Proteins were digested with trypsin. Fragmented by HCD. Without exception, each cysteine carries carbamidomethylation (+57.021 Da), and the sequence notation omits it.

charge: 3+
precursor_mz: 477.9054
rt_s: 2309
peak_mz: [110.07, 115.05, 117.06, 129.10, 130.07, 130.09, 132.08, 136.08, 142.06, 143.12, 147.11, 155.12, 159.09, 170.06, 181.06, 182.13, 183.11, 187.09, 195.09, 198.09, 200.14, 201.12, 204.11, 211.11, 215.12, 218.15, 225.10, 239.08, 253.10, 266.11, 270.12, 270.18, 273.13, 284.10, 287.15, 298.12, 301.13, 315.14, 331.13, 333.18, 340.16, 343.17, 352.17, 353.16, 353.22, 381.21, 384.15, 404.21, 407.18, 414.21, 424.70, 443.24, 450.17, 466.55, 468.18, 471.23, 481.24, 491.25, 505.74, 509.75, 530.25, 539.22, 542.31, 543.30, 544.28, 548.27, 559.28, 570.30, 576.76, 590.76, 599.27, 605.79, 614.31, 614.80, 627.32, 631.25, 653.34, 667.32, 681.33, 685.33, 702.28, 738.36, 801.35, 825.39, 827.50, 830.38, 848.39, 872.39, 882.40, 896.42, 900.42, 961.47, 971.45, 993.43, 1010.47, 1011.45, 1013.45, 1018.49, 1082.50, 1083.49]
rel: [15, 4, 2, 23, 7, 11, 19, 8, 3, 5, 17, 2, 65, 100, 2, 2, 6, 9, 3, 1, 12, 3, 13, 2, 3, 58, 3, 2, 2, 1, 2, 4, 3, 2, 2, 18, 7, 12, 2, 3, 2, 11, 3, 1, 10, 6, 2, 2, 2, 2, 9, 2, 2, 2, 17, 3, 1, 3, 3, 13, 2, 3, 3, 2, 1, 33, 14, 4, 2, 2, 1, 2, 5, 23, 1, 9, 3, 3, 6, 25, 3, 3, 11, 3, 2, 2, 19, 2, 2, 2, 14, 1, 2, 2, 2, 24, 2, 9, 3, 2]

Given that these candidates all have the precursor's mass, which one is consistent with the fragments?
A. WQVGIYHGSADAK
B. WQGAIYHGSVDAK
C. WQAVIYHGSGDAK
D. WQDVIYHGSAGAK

A - WQVGIYHGSADAK. b and y ions matched in the spectrum: 18 for A, 5 for B, 5 for C and 5 for D.

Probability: 99%
Peak identities: 147.11: y1+; 218.15: y2+; 333.18: y3+; 404.21: y4+; 491.25: y5+; 548.27: y6+; 685.33: y7+; 343.17: y7++; 848.39: y8+; 424.70: y8++; 961.47: y9+; 481.24: y9++; 1018.49: y10+; 509.75: y10++; 559.28: y11++; 315.14: b2+; 414.21: b3+; 471.23: b4+; 129.10: y1-H2O+; 130.09: y1-NH3+; 200.14: y2-H2O+; 201.12: y2-NH3+; 530.25: y6-H2O+; 667.32: y7-H2O+; 830.38: y8-H2O+; 614.31: y12-H2O++; 614.80: y12-NH3++; 298.12: b2-NH3+; 1082.50: b10-NH3+; 599.27: b11-NH3++; 287.15: a2+; 443.24: a4+; 195.09: int(HG); 270.18: int(VGI); 273.13: int(YH-CO); 301.13: int(YH); 331.13: int(GSAD); 353.16: int(HGSA); 110.07: imm. H; 136.08: imm. Y; 159.09: imm. W